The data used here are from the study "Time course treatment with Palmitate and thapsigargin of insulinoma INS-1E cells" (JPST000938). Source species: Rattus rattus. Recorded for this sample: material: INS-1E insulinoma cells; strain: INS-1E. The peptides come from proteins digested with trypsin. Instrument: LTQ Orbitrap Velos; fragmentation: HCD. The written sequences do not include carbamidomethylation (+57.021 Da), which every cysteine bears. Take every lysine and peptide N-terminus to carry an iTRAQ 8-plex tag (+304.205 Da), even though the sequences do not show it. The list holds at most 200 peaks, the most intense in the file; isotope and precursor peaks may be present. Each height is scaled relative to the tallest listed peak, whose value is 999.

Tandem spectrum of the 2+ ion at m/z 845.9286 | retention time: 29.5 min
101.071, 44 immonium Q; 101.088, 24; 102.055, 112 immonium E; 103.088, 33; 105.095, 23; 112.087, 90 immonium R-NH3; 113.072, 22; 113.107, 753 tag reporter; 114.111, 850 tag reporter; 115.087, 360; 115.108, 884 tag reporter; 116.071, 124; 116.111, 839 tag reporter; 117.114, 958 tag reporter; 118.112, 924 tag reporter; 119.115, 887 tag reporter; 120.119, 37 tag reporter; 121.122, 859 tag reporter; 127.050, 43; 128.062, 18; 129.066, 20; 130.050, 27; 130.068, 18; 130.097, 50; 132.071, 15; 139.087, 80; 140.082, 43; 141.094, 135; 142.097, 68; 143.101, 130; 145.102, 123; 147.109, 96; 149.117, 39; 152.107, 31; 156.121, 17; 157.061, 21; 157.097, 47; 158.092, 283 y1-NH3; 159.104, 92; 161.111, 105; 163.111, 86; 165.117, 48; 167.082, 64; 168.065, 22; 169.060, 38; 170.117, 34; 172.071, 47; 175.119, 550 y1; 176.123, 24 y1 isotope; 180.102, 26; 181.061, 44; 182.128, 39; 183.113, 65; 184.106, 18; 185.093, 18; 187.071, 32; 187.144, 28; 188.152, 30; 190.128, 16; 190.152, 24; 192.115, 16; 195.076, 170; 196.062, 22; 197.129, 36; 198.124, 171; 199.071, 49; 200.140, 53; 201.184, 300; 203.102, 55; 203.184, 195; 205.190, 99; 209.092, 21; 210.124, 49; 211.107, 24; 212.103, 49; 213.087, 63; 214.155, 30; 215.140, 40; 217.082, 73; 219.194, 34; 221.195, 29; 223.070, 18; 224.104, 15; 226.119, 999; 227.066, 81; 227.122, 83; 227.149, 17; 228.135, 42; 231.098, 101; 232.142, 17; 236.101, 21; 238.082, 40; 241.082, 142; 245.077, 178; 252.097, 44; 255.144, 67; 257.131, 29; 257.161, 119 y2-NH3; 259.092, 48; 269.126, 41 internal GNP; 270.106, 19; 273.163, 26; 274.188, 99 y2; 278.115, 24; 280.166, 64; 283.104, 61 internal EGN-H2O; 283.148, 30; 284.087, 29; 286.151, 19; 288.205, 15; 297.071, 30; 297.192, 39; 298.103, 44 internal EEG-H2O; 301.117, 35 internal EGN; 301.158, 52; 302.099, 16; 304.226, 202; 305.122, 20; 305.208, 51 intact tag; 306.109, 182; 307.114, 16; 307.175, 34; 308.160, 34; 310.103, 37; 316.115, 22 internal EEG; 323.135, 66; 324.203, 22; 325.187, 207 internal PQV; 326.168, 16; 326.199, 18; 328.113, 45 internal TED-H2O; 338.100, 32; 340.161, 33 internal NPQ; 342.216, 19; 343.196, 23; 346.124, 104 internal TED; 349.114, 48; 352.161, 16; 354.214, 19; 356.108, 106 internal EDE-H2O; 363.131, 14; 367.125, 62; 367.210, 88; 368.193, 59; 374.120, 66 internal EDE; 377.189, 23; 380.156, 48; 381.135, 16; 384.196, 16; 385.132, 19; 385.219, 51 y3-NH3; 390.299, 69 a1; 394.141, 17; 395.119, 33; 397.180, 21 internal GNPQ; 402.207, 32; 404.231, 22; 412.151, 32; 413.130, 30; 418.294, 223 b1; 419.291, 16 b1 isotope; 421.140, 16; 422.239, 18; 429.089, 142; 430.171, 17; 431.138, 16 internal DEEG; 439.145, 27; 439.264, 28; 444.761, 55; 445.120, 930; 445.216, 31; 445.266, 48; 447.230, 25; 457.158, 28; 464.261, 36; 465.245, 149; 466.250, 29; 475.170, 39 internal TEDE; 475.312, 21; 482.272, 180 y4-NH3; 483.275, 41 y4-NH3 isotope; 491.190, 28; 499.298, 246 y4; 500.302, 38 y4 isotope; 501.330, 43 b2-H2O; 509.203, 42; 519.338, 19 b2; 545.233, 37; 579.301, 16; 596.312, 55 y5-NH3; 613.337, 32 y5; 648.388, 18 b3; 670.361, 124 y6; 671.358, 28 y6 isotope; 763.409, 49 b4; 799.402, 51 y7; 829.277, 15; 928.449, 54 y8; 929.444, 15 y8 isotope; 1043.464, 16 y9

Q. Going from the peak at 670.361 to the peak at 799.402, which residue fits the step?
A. The spacing of 129.041 matches glutamate (E), whose residue mass is 129.043.

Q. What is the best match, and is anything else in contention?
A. LTEDEEGNPQVR (high)

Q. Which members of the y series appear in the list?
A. y1, y2, y4, y5, y6, y7, y8 and y9.